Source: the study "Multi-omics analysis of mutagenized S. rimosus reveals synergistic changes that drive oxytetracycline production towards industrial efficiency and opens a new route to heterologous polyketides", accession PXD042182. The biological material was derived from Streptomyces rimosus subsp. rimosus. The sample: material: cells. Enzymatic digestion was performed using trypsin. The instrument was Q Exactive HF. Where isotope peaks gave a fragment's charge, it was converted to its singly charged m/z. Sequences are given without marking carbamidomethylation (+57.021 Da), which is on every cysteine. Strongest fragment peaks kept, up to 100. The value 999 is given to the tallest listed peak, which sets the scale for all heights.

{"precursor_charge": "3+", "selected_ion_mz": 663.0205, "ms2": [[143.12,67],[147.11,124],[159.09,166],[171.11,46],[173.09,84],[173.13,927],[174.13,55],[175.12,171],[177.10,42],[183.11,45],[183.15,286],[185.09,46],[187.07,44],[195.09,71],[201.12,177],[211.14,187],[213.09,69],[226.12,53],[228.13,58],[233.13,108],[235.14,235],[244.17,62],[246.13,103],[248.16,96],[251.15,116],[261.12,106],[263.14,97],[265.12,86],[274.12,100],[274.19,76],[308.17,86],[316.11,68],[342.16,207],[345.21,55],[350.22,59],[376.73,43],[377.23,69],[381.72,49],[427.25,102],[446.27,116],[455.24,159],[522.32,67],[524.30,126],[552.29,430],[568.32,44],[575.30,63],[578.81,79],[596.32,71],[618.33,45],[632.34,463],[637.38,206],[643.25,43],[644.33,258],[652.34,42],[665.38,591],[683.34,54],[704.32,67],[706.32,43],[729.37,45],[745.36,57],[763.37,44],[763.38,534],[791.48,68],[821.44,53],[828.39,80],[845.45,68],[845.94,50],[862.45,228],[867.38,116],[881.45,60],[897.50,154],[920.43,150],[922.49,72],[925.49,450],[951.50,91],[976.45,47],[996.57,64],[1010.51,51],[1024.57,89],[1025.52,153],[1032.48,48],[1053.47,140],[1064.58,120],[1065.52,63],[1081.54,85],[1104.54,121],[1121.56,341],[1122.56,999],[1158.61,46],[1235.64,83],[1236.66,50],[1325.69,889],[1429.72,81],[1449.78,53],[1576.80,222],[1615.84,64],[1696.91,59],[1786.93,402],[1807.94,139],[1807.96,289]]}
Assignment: SIPLFGHLPYVMGEGNKK
Chance of being right: 99%
Mods: none | Theoretical neutral mass: 1986.0397 Da | Precursor error: -0.0 ppm | Explained intensity: 42% | Order taken from the database: S1-I2, G6-H7, P9-Y10, G13-E14, G15-K17
Marked peaks:
147.11,y1
173.13,a2
174.13,a2 M+1
183.11,b2-H2O
201.12,b2
308.17,int GHL
342.16,int FGH
446.27,y4
455.24,int LFGH
552.29,int PLFGH
596.32,y16+++
618.33,y11++
632.34,y6
665.38,int PLFGHL
763.38,y7
845.45,y15++
862.45,y8
1122.56,y10
1235.64,y11
1429.72,y13
1576.80,y14
1786.93,y16